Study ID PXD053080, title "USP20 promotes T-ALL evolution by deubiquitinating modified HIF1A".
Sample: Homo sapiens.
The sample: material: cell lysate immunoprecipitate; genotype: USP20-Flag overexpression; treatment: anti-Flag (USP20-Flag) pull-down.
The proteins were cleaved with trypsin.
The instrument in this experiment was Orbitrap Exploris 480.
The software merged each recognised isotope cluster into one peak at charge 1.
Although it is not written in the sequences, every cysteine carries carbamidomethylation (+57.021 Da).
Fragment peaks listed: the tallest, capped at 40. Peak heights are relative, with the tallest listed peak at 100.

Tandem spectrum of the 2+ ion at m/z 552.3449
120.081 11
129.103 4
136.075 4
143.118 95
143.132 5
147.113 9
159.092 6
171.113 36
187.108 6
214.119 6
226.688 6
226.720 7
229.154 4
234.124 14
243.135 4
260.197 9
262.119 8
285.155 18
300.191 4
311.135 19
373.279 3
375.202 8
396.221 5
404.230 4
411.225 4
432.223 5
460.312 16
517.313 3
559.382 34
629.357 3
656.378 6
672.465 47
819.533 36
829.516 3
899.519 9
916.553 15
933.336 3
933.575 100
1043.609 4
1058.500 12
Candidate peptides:
- AVNFLVSLLK (0.99)
Mods: none
Theoretical neutral mass: 1102.6750 Da
Precursor mass error: +0.2 ppm
Share of listed intensity explained: 82%
Bond coverage: 8 of 9
Protein's organism: Homo sapiens
Measured neutral mass: 1102.675 Da
Specificity: one end was not made by the enzyme
Matched peaks: 120.081 = Imm-F, 129.103 = y1-H2O+, 143.118 = a2+, 147.113 = y1+, 171.113 = b2+, 187.108 = int(VS), 214.119 = int(VN), 234.124 = int(NF-CO), 260.197 = y2+, 262.119 = int(NF), 285.155 = b3+, 300.191 = int(LVS), 373.279 = y3+, 375.202 = int(NFL), 404.230 = a4+, 432.223 = b4+, 460.312 = y4+, 559.382 = y5+, 672.465 = y6+, 819.533 = y7+, 916.553 = y8-NH3+, 933.575 = y8+